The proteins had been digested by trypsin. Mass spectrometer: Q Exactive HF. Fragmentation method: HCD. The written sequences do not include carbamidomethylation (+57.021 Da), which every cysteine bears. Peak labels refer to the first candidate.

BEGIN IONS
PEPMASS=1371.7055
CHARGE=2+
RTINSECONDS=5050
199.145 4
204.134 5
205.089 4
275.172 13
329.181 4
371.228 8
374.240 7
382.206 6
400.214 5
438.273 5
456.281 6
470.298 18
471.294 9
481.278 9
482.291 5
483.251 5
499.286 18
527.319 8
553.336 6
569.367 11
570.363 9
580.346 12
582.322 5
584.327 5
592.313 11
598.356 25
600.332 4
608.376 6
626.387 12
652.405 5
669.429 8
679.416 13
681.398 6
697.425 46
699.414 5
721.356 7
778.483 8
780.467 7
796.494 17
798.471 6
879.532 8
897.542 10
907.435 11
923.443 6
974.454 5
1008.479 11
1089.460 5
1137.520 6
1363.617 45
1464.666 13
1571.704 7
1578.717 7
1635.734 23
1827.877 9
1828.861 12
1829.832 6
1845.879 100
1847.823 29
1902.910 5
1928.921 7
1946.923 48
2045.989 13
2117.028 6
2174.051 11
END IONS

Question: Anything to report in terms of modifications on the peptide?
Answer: The answer is no.

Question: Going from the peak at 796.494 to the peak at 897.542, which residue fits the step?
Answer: Gap 101.048: threonine (T), residue mass 101.048.

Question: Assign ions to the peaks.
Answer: 204.134: y(2) +GK | 275.172: y(3) +A | 374.240: y(4) +V | 592.313: y(6) +SM | 721.356: y(7) +E | 907.435: y(8) +W | 1008.479: y(9) +T | 1137.520: y(10) +E | 1363.617: y(12) +PE | 1464.666: y(13) +T | 1578.717: y(14) +N | 1635.734: y(15) +G | 1845.879: y(17) +PL | 923.443: y(17)++ | 1946.923: y(18) +T | 2045.989: y(19) +V | 2117.028: y(20) +A | 2174.051: y(21) +G | 199.145: b(2) +VV | 456.281: b(5) +VTG | 569.367: b(6) +L | 626.387: b(7) +G | 697.425: b(8) +A | 796.494: b(9) +V | 897.542: b(10) +T | 1928.921: y(18)-H2O | 438.273: b(5)-H2O | 608.376: b(7)-H2O | 679.416: b(8)-H2O | 778.483: b(9)-H2O | 879.532: b(10)-H2O | 669.429: a(8) | 329.181: int(TGLG) | 371.228: int(VTGL) | 382.206: int(PLGN)

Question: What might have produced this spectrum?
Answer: VVVTGLGAVTPLGNTPEETWESMVAGK, firm

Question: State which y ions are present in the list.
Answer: y2, y3, y4, y6, y7, y8, y9, y10, y12, y13, y14, y15, y17, y18, y19, y20 and y21.

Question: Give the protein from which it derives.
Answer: 3-oxoacyl-[acyl-carrier-protein] synthase 2 (fabF, D8DXQ1), residues 6 to 32.

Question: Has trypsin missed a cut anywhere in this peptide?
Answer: Missed cleavages: none.